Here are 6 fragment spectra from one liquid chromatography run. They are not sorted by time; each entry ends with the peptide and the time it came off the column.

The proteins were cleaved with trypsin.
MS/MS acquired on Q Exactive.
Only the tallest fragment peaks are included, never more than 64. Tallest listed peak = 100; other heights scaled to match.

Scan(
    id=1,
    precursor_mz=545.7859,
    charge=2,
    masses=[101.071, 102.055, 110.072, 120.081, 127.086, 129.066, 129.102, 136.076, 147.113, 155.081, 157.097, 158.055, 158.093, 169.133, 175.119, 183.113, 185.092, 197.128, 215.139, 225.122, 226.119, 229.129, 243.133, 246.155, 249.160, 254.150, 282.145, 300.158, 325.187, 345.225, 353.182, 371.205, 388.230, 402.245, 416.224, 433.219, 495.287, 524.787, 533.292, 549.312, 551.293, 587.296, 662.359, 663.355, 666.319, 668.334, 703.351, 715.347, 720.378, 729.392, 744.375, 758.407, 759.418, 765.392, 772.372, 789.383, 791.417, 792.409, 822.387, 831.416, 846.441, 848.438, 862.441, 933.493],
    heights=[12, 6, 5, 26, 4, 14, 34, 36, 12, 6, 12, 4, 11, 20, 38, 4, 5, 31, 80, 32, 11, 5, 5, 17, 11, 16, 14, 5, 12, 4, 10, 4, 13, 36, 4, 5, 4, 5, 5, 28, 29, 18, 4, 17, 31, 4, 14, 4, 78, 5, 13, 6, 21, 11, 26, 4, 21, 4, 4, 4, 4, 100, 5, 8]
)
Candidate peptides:
1) ELGAGNFGVAR (confidence 99%)
Fragment assignments: 175.119 [y1], 246.155 [y2], 345.225 [y3], 402.245 [y4], 549.312 [y5], 663.355 [y6], 720.378 [y7], 791.417 [y8], 848.438 [y9], 243.133 [b2], 300.158 [b3], 158.093 [y1-NH3], 229.129 [y2-NH3], 703.351 [y7-NH3], 831.416 [y9-NH3], 225.122 [b2-H2O], 282.145 [b3-H2O], 353.182 [b4-H2O], 102.055 [a1], 215.139 [a2], 101.071 [internal-GA-CO], 129.066 [internal-GA], 129.102 [internal-GV-CO], 157.097 [internal-GV], 120.081 [immonium F]
Retention time: 74.8 min

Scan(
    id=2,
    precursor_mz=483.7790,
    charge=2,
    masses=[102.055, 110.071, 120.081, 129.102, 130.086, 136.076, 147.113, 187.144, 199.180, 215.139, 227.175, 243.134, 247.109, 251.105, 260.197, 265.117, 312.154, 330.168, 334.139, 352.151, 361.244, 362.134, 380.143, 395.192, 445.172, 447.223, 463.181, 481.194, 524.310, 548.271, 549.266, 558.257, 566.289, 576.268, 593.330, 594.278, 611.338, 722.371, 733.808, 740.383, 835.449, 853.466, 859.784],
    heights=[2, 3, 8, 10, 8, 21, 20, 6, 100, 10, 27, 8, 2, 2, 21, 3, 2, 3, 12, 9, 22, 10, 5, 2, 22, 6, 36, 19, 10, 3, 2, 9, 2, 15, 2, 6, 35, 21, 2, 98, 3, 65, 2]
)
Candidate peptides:
1) ILESYTIK (confidence 99%)
Fragment assignments: 147.113 [y1], 260.197 [y2], 361.244 [y3], 524.310 [y4], 611.338 [y5], 740.383 [y6], 853.466 [y7], 227.175 [b2], 129.102 [y1-H2O], 130.086 [y1-NH3], 593.330 [y5-H2O], 722.371 [y6-H2O], 835.449 [y7-H2O], 199.180 [a2], 187.144 [internal-TI-CO], 215.139 [internal-TI], 243.134 [internal-LE], 247.109 [internal-YT-H2O], 251.105 [internal-SY], 265.117 [internal-YT], 312.154 [internal-LES-H2O], 330.168 [internal-LES], 334.139 [internal-SYT-H2O], 352.151 [internal-SYT], 362.134 [internal-ESY-H2O], 380.143 [internal-ESY], 481.194 [internal-ESYT], 102.055 [immonium E], 136.076 [immonium Y]
Retention time: 72.1 min

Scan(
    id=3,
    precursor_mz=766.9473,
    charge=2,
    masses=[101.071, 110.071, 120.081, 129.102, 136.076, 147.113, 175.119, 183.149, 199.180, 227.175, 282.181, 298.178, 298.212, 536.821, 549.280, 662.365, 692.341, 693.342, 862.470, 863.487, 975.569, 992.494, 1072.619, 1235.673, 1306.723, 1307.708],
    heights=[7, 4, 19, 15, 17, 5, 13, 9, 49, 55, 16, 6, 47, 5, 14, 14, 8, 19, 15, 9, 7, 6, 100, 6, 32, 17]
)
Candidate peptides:
1) LIAYPLSLIGVSMR (confidence 99%)
Fragment assignments: 175.119 [y1], 549.280 [y5], 662.365 [y6], 862.470 [y8], 975.569 [y9], 1072.619 [y10], 536.821 [y10^2+], 1235.673 [y11], 1306.723 [y12], 227.175 [b2], 298.212 [b3], 199.180 [a2], 298.178 [internal-PLS], 136.076 [immonium Y]
Retention time: 192.9 min

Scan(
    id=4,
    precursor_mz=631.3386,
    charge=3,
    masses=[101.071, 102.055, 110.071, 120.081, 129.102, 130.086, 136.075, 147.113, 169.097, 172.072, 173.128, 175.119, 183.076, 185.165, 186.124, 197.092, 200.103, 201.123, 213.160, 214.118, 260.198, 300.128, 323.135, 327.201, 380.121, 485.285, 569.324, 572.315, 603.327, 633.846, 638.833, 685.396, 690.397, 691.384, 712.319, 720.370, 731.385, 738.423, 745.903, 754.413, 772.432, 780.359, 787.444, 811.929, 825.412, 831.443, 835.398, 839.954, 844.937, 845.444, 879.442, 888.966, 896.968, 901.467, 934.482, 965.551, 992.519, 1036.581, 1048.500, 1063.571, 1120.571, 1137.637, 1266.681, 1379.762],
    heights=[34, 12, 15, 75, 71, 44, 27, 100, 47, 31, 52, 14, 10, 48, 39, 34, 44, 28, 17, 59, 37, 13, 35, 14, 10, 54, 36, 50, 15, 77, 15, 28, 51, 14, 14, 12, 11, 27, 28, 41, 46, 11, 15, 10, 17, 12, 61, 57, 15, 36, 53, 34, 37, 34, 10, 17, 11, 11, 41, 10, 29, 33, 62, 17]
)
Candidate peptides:
1) VNGNQIETAARPYAFIK (confidence 99%)
Fragment assignments: 147.113 [y1], 260.198 [y2], 738.423 [y6], 965.551 [y8], 1036.581 [y9], 1137.637 [y10], 569.324 [y10^2+], 1266.681 [y11], 633.846 [y11^2+], 1379.762 [y12], 690.397 [y12^2+], 754.413 [y13^2+], 839.954 [y15^2+], 896.968 [y16^2+], 214.118 [b2], 129.102 [y1-H2O], 130.086 [y1-NH3], 745.903 [y13-NH3^2+], 831.443 [y15-NH3^2+], 197.092 [b2-NH3], 186.124 [a2], 172.072 [internal-NG], 300.128 [internal-GNQ], 101.071 [immonium Q], 102.055 [immonium E], 120.081 [immonium F], 136.075 [immonium Y]
Retention time: 111.3 min

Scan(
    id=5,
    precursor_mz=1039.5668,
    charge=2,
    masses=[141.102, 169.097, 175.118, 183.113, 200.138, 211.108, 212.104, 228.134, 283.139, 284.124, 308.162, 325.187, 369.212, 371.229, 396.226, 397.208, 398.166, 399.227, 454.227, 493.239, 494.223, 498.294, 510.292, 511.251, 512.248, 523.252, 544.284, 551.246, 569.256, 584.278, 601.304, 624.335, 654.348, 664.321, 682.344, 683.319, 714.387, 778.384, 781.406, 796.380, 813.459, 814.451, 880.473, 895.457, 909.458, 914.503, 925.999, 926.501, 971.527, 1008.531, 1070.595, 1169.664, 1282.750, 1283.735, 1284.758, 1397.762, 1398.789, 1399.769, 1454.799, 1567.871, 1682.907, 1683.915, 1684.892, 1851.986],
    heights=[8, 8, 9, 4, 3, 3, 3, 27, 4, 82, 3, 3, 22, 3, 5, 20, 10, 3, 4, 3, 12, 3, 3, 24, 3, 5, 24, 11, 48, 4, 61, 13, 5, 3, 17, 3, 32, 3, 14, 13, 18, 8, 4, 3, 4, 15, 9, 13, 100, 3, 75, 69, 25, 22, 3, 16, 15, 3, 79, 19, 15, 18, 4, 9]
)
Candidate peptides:
1) INPGEIGDIVVGTVLGPGSQR (confidence 99%)
Fragment assignments: 175.118 [y1], 544.284 [y5], 601.304 [y6], 714.387 [y7], 813.459 [y8], 914.503 [y9], 971.527 [y10], 1070.595 [y11], 1169.664 [y12], 1282.750 [y13], 1397.762 [y14], 1454.799 [y15], 1567.871 [y16], 925.999 [y19^2+], 228.134 [b2], 325.187 [b3], 511.251 [b5], 624.335 [b6], 796.380 [b8], 909.458 [b9], 1008.531 [b10], 584.278 [y6-NH3], 211.108 [b2-NH3], 308.162 [b3-NH3], 493.239 [b5-H2O], 494.223 [b5-NH3], 664.321 [b7-NH3], 200.138 [a2], 212.104 [internal-NP], 284.124 [internal-PGE], 371.229 [internal-GTVL], 397.208 [internal-PGEI], 398.166 [internal-NPGE], 399.227 [internal-IGDI], 454.227 [internal-PGEIG], 569.256 [internal-PGEIGD], 926.501 [y19^2+ isotope]
Retention time: 204.3 min

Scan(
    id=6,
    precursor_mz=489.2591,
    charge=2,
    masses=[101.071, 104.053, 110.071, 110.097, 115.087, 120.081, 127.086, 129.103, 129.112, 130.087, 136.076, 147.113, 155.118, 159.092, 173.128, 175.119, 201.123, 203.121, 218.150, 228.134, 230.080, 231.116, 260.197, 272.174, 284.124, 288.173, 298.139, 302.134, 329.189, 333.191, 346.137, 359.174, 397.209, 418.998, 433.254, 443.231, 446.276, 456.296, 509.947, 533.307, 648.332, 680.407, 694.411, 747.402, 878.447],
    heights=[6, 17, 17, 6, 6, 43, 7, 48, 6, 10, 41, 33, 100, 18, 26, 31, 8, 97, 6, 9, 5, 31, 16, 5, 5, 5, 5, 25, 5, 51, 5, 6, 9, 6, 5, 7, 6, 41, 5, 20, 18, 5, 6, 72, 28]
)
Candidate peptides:
1) VMVDSLWK (confidence 99%)
Fragment assignments: 147.113 [y1], 333.191 [y2], 446.276 [y3], 533.307 [y4], 648.332 [y5], 747.402 [y6], 878.447 [y7], 231.116 [b2], 129.103 [y1-H2O], 130.087 [y1-NH3], 203.121 [a2], 173.128 [internal-SL-CO], 201.123 [internal-SL], 284.124 [internal-VDS-H2O], 302.134 [internal-VDS], 104.053 [immonium M], 159.092 [immonium W]
Retention time: 109.4 min